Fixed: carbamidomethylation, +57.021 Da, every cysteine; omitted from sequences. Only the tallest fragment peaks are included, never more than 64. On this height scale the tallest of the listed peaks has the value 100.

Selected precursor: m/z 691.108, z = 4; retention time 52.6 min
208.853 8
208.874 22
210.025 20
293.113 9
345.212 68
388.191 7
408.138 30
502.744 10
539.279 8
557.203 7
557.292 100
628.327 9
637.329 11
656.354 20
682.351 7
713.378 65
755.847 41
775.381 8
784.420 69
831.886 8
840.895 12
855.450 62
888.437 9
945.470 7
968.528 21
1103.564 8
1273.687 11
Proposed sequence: GLPQGHGLNAATGVYEDLLAAGVPDPTK
ID confidence: 90%
Alternatives: n/a
Chemical formula: C122H193N33O40
Monoisotopic mass: 2760.4083 Da
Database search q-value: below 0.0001
Protein: Chaperonin GroEL (groEL, A0A9R0UDX7)
Protein positions: 469-496
Organism: Amycolatopsis mediterranei
Measured neutral mass: 2760.403 Da
Residues the ladder does not order: G1-V14, Y15-D17, P24-D25, P26-K28
Fragment matches:
- 345.212: y3 +PTK
- 557.292: y5 +PD
- 656.354: y6 +V
- 713.378: y7 +G
- 784.420: y8 +A
- 855.450: y9 +A
- 968.528: y10 +L
- 637.329: b14²⁺
- 840.895: b17²⁺ +YED
- 539.279: y5-H2O
- 628.327: b14-H2O²⁺
- 831.886: b17-H2O²⁺
- 888.437: b18-H2O²⁺
- 945.470: b19-NH3²⁺
- 293.113: YE internal
- 408.138: YED internal

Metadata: Sample origin: Amycolatopsis mediterranei S699. The sample: material: cells. Peptides were produced with trypsin as the protease. Which instrument? Q Exactive.